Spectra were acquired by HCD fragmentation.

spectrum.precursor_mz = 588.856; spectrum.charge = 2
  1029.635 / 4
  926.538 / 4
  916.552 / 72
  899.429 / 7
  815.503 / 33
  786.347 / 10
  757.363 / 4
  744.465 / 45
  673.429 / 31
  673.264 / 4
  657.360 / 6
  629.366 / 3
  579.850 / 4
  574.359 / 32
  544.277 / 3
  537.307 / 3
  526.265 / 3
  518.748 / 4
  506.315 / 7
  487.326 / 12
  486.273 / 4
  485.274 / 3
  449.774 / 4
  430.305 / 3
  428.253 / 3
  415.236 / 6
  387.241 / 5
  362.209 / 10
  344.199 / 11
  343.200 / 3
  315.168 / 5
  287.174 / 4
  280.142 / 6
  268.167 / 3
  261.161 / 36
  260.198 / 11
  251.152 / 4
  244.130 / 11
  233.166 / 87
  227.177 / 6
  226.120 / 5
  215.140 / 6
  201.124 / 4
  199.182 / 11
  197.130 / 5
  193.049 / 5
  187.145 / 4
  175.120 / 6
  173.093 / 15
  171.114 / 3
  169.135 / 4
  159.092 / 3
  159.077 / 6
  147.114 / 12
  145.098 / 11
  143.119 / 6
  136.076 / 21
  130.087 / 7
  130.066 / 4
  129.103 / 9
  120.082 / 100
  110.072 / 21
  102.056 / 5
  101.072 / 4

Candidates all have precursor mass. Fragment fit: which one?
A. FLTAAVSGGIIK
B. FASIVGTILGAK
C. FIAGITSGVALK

A, i.e. FLTAAVSGGIIK. Count the b and y ions that match: 12 for A, 2 for B and 8 for C.

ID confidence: confident
Peak annotations: imm. F at 120.08, a(2) at 233.17, y(10) at 916.55, y(8) at 744.47, b(2) at 261.16, y(9) at 815.50, y(6) at 574.36, y(7) at 673.43, internal TA at 173.09, y(5) at 487.33, y(1) at 147.11, y(2) at 260.20, b(3)-18 at 344.20, internal TA-28 at 145.10, internal TAA at 244.13, internal II-28 at 199.18, b(3) at 362.21, y(1)-18 at 129.10, y(1)-17 at 130.09, y(11)-18^2+ at 506.32, internal II at 227.18, internal AV-28 at 143.12, internal LT at 215.14, b(4)-18 at 415.24, internal AVSG at 315.17, internal LT-18 at 197.13, internal TAA-18 at 226.12, y(10)-18^2+ at 449.77, y(11) at 1029.64, prec-18^2+ at 579.85, internal LT-28 at 187.15, b(5)-18 at 486.27, internal AV at 171.11, internal TAAV at 343.20, y(4) at 430.31